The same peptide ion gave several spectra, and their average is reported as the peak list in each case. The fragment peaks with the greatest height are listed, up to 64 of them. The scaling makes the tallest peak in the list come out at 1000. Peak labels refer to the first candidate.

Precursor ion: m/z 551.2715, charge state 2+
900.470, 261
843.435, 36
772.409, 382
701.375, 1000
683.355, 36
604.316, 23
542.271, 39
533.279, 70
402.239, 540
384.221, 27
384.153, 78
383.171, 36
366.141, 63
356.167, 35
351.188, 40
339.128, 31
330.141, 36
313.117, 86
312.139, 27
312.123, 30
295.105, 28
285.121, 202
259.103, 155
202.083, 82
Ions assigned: b2 (202.083), b3 (259.103), b4-H2O (312.123), b4-NH3 (313.117), b4 (330.141), y7(2+) (351.188), b5-H2O (383.171), b5-NH3 (384.153), y4-H2O (384.221), y4 (402.239), y5 (533.279), precursor-H2O(2+) (542.271), y6 (604.316), y7-H2O (683.355), y7 (701.375), y8 (772.409), y9 (843.435), y10 (900.470)
Best hit: SNGAAPAMPGTK
Confidence in the match: 0.99
Mods: none
Elemental formula: C45H76N14O16S
Monoisotopic mass: 1100.5284 Da
Share of listed intensity explained: 88%
Backbone bonds with an ion: 7 of 11
Residues whose order the peaks leave open: S1-N2, P9-K12

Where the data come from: The sample was obtained from Zea mays. The technique used to fragment the peptides was CID.